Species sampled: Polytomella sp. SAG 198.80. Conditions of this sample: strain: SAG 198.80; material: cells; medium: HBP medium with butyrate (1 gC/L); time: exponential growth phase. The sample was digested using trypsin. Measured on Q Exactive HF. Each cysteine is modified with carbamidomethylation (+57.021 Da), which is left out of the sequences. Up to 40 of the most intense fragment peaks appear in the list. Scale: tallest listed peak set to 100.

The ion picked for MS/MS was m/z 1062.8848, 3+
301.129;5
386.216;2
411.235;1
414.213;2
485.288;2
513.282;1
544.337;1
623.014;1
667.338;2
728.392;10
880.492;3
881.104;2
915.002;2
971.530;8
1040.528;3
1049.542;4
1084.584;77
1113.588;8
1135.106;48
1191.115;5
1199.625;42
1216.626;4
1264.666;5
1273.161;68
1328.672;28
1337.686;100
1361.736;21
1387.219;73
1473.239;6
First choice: GWGLVEFETPELAIQAITTLNETEVGGRR (confidence 90%)
Modifications: none
Chemical formula: C141H224N38O46
Error: -1.0 ppm
Matched intensity: 88%
Bonds covered: 10 of 28
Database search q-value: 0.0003
Protein: Uncharacterized protein (PPAR00522_LOCUS20452, A0A7S0VLB8)
Protein positions: 52-80
Observed mass: 3185.633 Da
Residues the ladder does not order: G1-G3, P10-E11, A13-E24, V25-R29
Annotation:
- 301.129: b3
- 386.216: a4
- 414.213: b4
- 485.288: a5
- 513.282: b5
- 544.337: y5
- 915.002: y17 2+
- 971.530: y18 2+
- 1084.584: y20 2+
- 1135.106: y21 2+
- 1191.115: y22-NH3 2+
- 1199.625: y22 2+
- 1264.666: y23-NH3 2+
- 1273.161: y23 2+
- 1328.672: y24-H2O 2+
- 1337.686: y24 2+
- 1387.219: y25 2+